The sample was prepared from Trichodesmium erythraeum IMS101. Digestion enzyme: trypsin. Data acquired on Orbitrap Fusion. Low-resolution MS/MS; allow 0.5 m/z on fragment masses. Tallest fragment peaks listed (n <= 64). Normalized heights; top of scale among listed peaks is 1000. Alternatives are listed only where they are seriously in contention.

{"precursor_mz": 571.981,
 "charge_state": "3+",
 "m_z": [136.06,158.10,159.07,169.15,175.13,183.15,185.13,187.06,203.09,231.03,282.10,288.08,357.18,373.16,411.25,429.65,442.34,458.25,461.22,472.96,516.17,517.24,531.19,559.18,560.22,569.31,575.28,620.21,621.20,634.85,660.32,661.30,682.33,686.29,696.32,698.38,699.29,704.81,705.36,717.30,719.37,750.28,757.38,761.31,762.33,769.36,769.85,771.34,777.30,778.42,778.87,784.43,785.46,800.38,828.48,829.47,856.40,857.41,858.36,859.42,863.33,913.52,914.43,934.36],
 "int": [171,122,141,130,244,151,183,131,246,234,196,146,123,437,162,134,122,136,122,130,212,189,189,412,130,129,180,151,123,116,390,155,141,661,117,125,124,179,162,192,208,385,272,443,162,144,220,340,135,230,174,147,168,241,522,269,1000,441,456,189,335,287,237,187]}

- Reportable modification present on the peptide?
  No modifications to list.

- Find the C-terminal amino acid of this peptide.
  Arginine [R].

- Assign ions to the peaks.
  159.07 is b_2 | 175.13 is y_1 | 288.08 is b_3-H2O or b_5++ | 373.16 is y_3 | 429.65 is y_8++ | 559.18 is y_5 | 560.22 is y_5 M+1 | 569.31 is b_11-H2O++ | 575.28 is b_5 | 660.32 is y_6 | 661.30 is y_6 M+1 | 704.81 is y_13++ | 757.38 is a_7 | 761.31 is y_7 | 762.33 is y_7 M+1 | 778.42 is y_14++ | 785.46 is b_7 | 856.40 is b_8 | 857.41 is b_8 M+1 | 858.36 is y_8 | 859.42 is y_8 M+1

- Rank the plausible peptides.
  GTFLRPIAPTTGEPTR - 99%

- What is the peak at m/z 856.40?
  The ion at m/z 856.40 is b_8, corresponding to the first 8 residues (GTFLRPIA), charge 1+.